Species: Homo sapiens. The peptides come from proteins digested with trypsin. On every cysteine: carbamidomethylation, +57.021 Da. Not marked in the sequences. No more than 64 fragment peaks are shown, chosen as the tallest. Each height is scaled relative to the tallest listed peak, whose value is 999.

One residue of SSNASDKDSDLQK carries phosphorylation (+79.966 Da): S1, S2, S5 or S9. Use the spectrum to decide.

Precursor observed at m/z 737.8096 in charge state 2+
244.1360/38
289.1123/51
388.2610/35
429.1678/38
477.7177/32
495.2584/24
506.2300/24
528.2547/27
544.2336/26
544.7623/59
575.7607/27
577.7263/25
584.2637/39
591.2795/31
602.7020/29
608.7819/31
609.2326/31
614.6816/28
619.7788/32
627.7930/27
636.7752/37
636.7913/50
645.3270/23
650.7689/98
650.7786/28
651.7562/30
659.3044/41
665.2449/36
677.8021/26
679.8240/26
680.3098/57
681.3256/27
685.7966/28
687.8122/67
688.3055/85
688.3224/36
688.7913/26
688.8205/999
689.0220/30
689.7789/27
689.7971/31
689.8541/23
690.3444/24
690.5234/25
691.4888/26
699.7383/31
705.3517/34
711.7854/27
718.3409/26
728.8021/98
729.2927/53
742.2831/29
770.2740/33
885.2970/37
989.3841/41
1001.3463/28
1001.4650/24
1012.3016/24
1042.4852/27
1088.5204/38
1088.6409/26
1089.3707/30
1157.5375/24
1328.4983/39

Assigned site S5: SSNAS(ph)DKDSDLQK. Agreement with b3 at 289.1123 and y11²⁺ at 650.7786 is found for S5 but not for S2. Placement on S5 fits b3 at 289.1123 and y11²⁺ at 650.7786; placement on S1 does not. The site that agrees with y6 at 705.3517, b7 at 770.2740 and b8 at 885.2970 is S5 and not S9.

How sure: 0.99
Matched peaks:
m/z 289.1123: b3
m/z 388.2610: y3
m/z 429.1678: b5-H3PO4
m/z 544.7623: y10-H3PO4²⁺
m/z 650.7786: y11²⁺
m/z 688.3224: y6-NH3
m/z 688.8205: precursor-H3PO4²⁺
m/z 705.3517: y6
m/z 728.8021: precursor-H2O²⁺
m/z 729.2927: precursor-NH3²⁺
m/z 742.2831: a7
m/z 770.2740: b7
m/z 885.2970: b8
m/z 989.3841: b10-H3PO4
m/z 1088.5204: y10-H3PO4
m/z 1328.4983: b12